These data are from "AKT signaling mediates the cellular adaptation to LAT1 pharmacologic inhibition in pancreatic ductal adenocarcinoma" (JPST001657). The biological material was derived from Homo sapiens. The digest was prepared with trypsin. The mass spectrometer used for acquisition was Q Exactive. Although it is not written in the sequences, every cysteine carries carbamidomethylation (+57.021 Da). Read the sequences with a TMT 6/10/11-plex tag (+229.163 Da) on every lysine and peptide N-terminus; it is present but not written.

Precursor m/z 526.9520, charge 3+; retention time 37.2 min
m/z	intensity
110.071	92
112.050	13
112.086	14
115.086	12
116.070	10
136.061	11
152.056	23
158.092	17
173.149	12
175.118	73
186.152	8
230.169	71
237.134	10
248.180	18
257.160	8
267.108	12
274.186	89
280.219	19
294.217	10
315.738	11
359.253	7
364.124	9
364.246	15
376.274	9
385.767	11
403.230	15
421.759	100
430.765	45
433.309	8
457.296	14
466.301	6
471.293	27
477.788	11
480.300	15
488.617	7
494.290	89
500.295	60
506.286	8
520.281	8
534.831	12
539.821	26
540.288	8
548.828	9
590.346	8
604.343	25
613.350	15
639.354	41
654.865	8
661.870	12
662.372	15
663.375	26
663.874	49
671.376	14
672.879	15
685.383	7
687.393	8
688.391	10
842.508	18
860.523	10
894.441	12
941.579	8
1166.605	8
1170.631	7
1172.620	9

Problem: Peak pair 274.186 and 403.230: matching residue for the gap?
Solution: Gap of 129.044 observed, consistent with residue mass 129.043 for glutamate (E).

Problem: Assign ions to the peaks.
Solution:
m/z 110.07: imm(H)
m/z 112.09: imm(R-NH3)
m/z 158.09: y(1)-NH3+
m/z 175.12: y(1)+
m/z 230.17: intact tag
m/z 237.13: internal VH
m/z 257.16: y(2)-NH3+
m/z 267.11: internal HE
m/z 274.19: y(2)+
m/z 294.22: b(1)++
m/z 364.25: b(3)-H3PO4++
m/z 403.23: y(3)+
m/z 421.76: b(4)-H3PO4++
m/z 471.29: b(5)-H3PO4++
m/z 494.29: prec-H3PO4+++
m/z 520.28: b(5)++
m/z 539.82: b(6)-H3PO4++
m/z 540.29: y(4)+
m/z 604.34: b(7)-H3PO4++
m/z 639.35: y(5)+
m/z 842.51: b(4)-H3PO4+
m/z 894.44: y(8)-H3PO4+
m/z 941.58: b(5)-H3PO4+

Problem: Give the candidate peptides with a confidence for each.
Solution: {"KAS[Phospho]DVHEVR": "almost certain, 99%"}

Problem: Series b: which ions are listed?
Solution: b1 and b5.

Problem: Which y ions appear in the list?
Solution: y1, y2, y3, y4 and y5.